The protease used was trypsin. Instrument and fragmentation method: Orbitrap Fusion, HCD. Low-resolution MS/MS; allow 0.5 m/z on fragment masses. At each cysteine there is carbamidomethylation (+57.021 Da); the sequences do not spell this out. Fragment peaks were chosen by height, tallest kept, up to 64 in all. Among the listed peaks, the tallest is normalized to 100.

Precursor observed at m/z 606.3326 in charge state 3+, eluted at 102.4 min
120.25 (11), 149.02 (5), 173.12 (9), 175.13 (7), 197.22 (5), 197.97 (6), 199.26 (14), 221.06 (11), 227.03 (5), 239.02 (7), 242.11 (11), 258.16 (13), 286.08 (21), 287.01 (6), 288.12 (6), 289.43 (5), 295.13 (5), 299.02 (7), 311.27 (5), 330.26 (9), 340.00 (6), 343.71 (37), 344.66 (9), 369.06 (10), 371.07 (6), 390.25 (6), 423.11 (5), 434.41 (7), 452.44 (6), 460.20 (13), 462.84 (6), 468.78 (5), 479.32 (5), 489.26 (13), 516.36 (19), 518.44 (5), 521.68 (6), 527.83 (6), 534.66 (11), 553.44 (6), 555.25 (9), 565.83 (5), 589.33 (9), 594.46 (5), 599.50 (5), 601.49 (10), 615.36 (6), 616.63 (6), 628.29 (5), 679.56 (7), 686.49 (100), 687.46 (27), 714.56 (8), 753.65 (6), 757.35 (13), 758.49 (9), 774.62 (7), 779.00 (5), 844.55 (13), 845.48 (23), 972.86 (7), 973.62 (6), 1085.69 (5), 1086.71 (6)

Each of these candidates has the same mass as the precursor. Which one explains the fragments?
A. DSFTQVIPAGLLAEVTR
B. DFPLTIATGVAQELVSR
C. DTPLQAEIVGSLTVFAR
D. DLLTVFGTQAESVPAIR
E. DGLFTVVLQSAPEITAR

DGLFTVVLQSAPEITAR, candidate E.

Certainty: very high, 99%
Ions assigned: 120.25 immonium F, 173.12 b2, 175.13 y1, 258.16 a3, 286.08 b3, 295.13 y5++, 330.26 y3-NH3, 343.71 y6++, 460.20 y4, 516.36 b5-H2O, 589.33 y5, 679.56 b13++, 686.49 y6, 687.46 y6 isotope, 757.35 y7, 844.55 y8, 845.48 b8, 1085.69 y10